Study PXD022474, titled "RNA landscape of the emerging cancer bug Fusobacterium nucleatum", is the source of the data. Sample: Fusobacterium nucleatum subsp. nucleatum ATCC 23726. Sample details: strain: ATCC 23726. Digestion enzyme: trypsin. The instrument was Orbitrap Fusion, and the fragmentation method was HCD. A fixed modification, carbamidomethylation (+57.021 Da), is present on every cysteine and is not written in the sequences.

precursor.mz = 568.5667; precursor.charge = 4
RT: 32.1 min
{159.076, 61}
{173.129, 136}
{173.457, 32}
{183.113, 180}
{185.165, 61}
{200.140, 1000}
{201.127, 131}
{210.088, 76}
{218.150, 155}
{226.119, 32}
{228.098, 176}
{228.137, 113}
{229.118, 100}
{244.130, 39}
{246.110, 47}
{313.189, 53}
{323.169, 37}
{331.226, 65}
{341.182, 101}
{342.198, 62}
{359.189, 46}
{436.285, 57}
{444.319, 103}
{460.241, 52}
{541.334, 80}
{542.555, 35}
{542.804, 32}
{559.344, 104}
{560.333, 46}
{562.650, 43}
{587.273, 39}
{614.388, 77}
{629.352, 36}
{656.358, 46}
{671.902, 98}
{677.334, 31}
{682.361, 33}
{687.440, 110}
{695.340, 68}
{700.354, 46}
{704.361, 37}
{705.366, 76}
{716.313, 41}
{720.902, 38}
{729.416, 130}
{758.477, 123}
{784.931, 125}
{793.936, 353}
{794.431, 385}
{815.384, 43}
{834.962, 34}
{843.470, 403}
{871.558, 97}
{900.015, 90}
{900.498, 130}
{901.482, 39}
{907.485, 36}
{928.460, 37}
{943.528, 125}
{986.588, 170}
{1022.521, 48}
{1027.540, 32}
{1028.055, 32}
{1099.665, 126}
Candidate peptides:
- NIGTSLVEDDKLDLAKDLLAK (99%)
Modifications: none
Chemical formula: C99H171N25O35
Calculated monoisotopic mass: 2270.2369 Da
Error: +0.3 ppm
Backbone bonds with an ion: 16 of 20
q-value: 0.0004
Organism: Fusobacterium nucleatum
What each peak is: 159.076 = int. GT, 200.140 = a2, 218.150 = y2, 228.098 = int. GTS-H2O, 228.137 = b2, 229.118 = int. VE, 244.130 = int. DK, 246.110 = int. GTS, 436.285 = y8++, 444.319 = y4, 541.334 = y5-H2O, 559.344 = y5, 562.650 = y15+++, 614.388 = y11++, 629.352 = y17+++, 671.902 = y12++, 687.440 = y6, 720.902 = y13-NH3++, 729.416 = y13++, 758.477 = y7, 784.931 = y14-H2O++, 793.936 = y14++, 794.431 = y14++ 13C, 834.962 = y15-NH3++, 843.470 = y15++, 871.558 = y8, 900.015 = y16++, 943.528 = y17++, 986.588 = y9, 1099.665 = y10